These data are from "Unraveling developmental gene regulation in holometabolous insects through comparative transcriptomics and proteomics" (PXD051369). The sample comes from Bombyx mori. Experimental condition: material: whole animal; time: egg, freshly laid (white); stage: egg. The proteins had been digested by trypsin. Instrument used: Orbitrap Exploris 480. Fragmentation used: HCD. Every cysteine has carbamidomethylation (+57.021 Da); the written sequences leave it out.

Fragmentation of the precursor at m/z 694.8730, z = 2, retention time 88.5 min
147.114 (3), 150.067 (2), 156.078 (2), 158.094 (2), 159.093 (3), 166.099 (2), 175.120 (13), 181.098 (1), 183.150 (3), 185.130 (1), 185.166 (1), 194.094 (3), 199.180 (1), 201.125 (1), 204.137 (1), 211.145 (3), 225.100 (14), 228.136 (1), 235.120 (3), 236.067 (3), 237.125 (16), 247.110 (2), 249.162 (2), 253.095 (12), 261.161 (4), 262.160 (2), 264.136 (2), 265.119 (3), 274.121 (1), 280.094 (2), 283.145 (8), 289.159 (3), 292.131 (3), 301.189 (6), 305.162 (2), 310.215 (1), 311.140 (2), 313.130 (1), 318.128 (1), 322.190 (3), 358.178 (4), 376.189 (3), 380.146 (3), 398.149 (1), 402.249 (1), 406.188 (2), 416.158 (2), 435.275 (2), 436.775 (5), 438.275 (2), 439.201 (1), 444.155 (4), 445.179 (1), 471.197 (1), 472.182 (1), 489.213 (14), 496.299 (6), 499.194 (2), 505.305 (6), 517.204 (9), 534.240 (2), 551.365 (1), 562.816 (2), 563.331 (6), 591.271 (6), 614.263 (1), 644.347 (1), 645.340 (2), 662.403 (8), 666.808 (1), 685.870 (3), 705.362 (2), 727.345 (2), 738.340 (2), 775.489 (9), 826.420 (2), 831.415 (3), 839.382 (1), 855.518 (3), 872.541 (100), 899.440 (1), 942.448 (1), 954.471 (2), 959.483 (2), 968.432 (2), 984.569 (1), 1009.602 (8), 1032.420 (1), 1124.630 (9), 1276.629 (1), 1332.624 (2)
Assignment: TYDHPLVQLFR
ID confidence: high
Modified residues: none
Chemical formula: C65H97N17O17
Precursor error: +4.8 ppm
Matched intensity: 71%
Backbone bonds with an ion: 10 of 10
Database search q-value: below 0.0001
Protein match: Hypoxia up-regulated protein 1 (101746297, A0A1L6UW57)
Residues: 101-111
Protein's organism: Bombyx mori
Residues whose order the peaks leave open: none
Peaks accounted for: 175.120 y1, 322.190 y2, 435.275 y3, 563.331 y4, 662.403 y5, 775.489 y6, 872.541 y7, 436.775 y7^2, 1009.602 y8, 505.305 y8^2, 1124.630 y9, 562.816 y9^2, 644.347 y10^2, 265.119 b2, 380.146 b3, 517.204 b4, 614.263 b5, 727.345 b6, 826.420 b7, 954.471 b8, 158.094 y1-17, 305.162 y2-17, 855.518 y7-17, 247.110 b2-18, 499.194 b4-18, 237.125 a2, 489.213 a4, 685.870 precursor-18^2, 183.150 int PL-28, 211.145 int PL, 225.100 int DH-28, 228.136 int VQ, 235.120 int HP, 253.095 int DH, 261.161 int LF, 310.215 int PLV, 416.158 int YDH, 438.275 int PLVQ